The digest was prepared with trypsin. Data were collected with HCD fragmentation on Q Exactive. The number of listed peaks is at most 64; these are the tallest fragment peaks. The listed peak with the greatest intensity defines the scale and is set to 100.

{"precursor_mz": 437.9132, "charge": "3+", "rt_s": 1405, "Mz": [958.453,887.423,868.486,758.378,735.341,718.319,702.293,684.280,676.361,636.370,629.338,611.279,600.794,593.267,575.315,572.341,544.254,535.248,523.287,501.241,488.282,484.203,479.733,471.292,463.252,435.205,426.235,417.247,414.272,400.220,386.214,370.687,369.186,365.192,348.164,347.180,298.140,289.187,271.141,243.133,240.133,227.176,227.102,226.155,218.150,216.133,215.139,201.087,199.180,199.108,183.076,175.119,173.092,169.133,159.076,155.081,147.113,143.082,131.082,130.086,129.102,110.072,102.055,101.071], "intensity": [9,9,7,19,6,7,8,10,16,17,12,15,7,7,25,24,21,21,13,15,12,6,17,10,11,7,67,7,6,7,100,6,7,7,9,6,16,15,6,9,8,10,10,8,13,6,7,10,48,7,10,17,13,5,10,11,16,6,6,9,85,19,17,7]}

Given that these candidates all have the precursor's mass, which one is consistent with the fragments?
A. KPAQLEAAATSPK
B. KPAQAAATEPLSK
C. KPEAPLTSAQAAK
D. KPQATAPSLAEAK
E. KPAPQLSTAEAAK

Answer: C
b and y ions matched to peaks: 2 for A, 2 for B, 11 for C, 3 for D and 4 for E.

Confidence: secure
Fragment ions:
imm Q: 101.071
imm E: 102.055
y1-H2O: 129.102
y1-NH3: 130.086
y1: 147.113
y2: 218.150
b2: 226.155
int(AQA): 271.141
y3: 289.187
int(PEA): 298.140
y4-NH3: 400.220
y4: 417.247
b4: 426.235
y5: 488.282
b5: 523.287
y6: 575.315
b6: 636.370
y7: 676.361
y9-H2O: 868.486